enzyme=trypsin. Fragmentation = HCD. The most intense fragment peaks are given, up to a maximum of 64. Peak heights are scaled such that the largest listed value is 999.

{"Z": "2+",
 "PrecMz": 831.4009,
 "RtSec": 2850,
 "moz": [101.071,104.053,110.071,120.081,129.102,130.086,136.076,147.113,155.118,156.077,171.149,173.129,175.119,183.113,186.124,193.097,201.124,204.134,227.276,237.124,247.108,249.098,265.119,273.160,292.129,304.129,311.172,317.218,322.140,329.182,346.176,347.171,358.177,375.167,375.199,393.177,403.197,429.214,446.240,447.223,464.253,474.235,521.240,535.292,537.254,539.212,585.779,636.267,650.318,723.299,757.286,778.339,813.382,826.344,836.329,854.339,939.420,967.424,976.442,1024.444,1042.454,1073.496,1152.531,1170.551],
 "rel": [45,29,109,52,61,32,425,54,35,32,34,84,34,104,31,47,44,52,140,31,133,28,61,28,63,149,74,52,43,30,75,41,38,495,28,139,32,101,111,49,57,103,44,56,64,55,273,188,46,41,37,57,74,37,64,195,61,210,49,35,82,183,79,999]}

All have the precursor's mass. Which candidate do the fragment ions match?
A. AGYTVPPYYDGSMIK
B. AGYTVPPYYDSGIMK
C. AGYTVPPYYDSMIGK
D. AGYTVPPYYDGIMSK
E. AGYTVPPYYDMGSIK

AGYTVPPYYDSMIGK, candidate C. b and y ions matched: 11 for A, 11 for B, 13 for C, 11 for D and 11 for E.

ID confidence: confident, 99%
Annotated peaks: a2+ (101.071); M immonium (104.053); y1-H2O+ (129.102); y1-NH3+ (130.086); Y immonium (136.076); y1+ (147.113); internal-TV-CO (173.129); internal-TV-H2O (183.113); y2-H2O+ (186.124); internal-TV (201.124); y2+ (204.134); internal-YT-CO (237.124); internal-YT-H2O (247.108); internal-YT (265.119); b3+ (292.129); internal-GYT-H2O (304.129); y3+ (317.218); internal-GYT (322.140); internal-PPY (358.177); b4-H2O+ (375.167); b4+ (393.177); b5-H2O+ (474.235); internal-PPYY (521.240); y5+ (535.292); y9++ (537.254); internal-PYYD (539.212); y10++ (585.779); internal-PPYYD (636.267); y6+ (650.318); internal-PPYYDS (723.299); internal-PYYDSM (757.286); y7+ (813.382); y8+ (976.442); y9+ (1073.496); y10-H2O+ (1152.531); y10+ (1170.551)